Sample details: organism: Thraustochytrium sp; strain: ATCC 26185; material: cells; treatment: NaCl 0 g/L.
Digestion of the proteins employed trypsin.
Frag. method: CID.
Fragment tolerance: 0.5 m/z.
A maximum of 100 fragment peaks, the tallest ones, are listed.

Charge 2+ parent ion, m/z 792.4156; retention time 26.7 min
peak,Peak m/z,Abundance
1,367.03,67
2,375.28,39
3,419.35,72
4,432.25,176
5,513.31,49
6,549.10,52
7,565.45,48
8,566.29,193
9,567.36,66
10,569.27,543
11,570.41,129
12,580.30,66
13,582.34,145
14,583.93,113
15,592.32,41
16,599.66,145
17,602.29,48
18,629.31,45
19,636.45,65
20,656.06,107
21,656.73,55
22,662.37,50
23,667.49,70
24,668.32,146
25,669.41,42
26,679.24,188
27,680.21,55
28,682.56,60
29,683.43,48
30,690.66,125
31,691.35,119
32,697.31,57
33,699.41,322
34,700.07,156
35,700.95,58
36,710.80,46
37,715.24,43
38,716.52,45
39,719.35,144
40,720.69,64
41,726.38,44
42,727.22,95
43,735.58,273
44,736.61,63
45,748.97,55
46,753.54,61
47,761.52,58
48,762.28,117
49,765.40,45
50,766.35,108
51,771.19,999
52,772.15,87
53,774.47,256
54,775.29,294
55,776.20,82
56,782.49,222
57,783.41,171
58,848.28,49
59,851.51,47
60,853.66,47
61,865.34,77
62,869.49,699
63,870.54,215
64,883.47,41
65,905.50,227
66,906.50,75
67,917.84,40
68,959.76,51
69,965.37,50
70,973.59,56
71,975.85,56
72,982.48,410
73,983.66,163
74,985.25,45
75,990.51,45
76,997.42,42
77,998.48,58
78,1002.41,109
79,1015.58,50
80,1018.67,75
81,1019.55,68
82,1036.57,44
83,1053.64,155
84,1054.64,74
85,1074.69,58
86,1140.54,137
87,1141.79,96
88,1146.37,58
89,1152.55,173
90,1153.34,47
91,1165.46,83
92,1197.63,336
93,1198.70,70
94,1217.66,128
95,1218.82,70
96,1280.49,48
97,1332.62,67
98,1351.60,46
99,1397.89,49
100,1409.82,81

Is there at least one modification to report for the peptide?
Nope.

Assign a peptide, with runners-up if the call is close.
SVSLGSAISNVHQER [secure]

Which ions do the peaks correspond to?
y7 = 869.49, y4 = 569.27, y8 = 982.48, y11 = 1197.63, y13²⁺ = 699.41, a9 = 774.47, y6 = 782.49, y7 iso1 = 870.54, y3 = 432.25, b12 = 1152.55, y8 iso1 = 983.66, y9 = 1053.64, y5 = 668.32, y10 = 1140.54, y4 iso1 = 570.41, y12²⁺ = 656.06, b14 = 1409.82, y9 iso1 = 1054.64, y11 iso1 = 1198.70, b11-NH3 = 998.48, b8-H2O = 697.31, b11 = 1015.58, b6-H2O = 513.31, b7 = 602.29, y7-H2O = 851.51, y6-NH3 = 765.40, y9-NH3 = 1036.57, y5 iso1 = 669.41